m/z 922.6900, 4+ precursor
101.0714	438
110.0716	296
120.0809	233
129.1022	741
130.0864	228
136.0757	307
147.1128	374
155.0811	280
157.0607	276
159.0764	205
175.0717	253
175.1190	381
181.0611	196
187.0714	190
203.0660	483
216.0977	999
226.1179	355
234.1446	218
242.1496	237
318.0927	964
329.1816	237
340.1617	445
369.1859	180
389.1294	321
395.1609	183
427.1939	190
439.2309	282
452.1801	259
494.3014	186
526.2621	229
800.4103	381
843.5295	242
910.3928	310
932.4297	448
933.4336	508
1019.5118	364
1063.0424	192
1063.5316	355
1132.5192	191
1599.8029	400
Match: SDDASSVSQIQSQTQSPQNVPEKLEENHELFSK as its M+1 isotope, 0.65; or SDDASSVSQ[Deamidated]IQSQTQSPQNVPEKLEENHELFSK, 0.05; or SDDASSVSQIQ[Deamidated]SQTQSPQNVPEKLEENHELFSK, 0.05; or SDDASSVSQIQSQ[Deamidated]TQSPQNVPEKLEENHELFSK, 0.05
Organism: Homo sapiens
Measured neutral mass: 3686.731 Da (M+1 peak)
Marked peaks, assuming the first: 101.0714 imm(Q), 110.0716 imm(H), 120.0809 imm(F), 129.1022 y1-18, 130.0864 y1-17, 147.1128 y1, 175.0717 a2, 203.0660 b2, 234.1446 y2, 318.0927 b3, 329.1816 int(SQI), 340.1617 int(PQN), 389.1294 b4, 427.1939 int(SPQN), 439.2309 int(PQNV), 494.3014 y4, 800.4103 y13(2+), 1019.5118 y17(2+), 1063.0424 y18(2+), 1132.5192 y9, 1599.8029 y13

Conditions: Material from Homo sapiens was analysed. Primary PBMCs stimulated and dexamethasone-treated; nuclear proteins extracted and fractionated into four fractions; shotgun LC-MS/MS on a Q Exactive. The fragments were produced by HCD.